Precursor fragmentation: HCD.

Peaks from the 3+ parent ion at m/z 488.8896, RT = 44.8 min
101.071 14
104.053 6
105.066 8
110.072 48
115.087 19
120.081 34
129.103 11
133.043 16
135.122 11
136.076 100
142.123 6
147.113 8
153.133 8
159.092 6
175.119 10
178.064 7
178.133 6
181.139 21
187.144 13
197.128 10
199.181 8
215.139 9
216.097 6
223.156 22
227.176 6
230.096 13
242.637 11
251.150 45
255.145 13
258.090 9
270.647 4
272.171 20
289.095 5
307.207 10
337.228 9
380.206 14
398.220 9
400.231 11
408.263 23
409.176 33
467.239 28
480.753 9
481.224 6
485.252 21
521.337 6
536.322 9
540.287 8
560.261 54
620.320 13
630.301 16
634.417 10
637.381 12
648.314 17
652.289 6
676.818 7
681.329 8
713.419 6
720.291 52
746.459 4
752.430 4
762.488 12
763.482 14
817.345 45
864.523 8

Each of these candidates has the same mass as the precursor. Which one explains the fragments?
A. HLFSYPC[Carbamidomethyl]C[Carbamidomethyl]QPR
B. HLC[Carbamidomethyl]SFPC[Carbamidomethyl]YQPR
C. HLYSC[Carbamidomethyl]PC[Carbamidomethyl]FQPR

Answer: A
b and y ions with a match: 11 for A, 4 for B and 4 for C.

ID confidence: 0.99
Ion assignments:
- 101.071: imm Q
- 110.072: imm H
- 120.081: imm F
- 133.043: imm C(cam)
- 136.076: imm Y
- 175.119: y1
- 223.156: a2
- 230.096: internal-PC[Carbamidomethyl]-CO
- 251.150: b2
- 255.145: y2-NH3
- 258.090: internal-PC[Carbamidomethyl]
- 272.171: y2
- 289.095: internal-C[Carbamidomethyl]Q
- 380.206: b3-H2O
- 398.220: b3
- 400.231: y3
- 409.176: y6++
- 467.239: b4-H2O
- 485.252: b4
- 560.261: y4
- 620.320: a5
- 630.301: b5-H2O
- 648.314: b5
- 720.291: y5
- 817.345: y6